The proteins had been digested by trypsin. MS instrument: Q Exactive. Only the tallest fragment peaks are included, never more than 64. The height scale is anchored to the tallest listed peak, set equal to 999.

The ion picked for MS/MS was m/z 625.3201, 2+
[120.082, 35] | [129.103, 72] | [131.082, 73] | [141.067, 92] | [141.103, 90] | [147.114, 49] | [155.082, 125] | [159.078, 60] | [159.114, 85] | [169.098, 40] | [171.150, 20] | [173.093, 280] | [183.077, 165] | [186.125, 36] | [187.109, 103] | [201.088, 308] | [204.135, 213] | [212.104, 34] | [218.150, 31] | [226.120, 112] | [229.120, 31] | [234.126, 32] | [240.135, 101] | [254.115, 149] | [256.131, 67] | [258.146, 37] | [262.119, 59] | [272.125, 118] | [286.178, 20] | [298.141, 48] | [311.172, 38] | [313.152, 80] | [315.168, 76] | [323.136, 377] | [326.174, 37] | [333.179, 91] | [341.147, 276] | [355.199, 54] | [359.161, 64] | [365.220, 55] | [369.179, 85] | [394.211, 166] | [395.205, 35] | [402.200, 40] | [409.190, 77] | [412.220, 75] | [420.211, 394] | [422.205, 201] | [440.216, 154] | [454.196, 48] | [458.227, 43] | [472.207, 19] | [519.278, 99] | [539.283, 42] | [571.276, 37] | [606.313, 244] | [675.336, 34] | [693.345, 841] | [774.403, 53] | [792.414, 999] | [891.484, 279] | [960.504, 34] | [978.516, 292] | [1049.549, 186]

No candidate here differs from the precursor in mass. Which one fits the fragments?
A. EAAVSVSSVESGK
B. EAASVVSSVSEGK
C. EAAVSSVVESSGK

Candidate B: EAASVVSSVSEGK.

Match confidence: 99%
Peak assignments: 147.114 (y1); 204.135 (y2); 333.179 (y3); 420.211 (y4); 519.278 (y5); 606.313 (y6); 693.345 (y7); 792.414 (y8); 891.484 (y9); 978.516 (y10); 1049.549 (y11); 201.088 (b2); 272.125 (b3); 359.161 (b4); 458.227 (b5); 129.103 (y1-18); 186.125 (y2-18); 187.109 (y2-17); 315.168 (y3-18); 402.200 (y4-18); 675.336 (y7-18); 774.403 (y8-18); 960.504 (y10-18); 183.077 (b2-18); 254.115 (b3-18); 341.147 (b4-18); 440.216 (b5-18); 539.283 (b6-18); 173.093 (a2); 131.082 (int(AS-28)); 141.067 (int(AS-18)); 159.078 (int(AS)); 240.135 (int(ASV-18)); 258.146 (int(ASV)); 286.178 (int(SVV))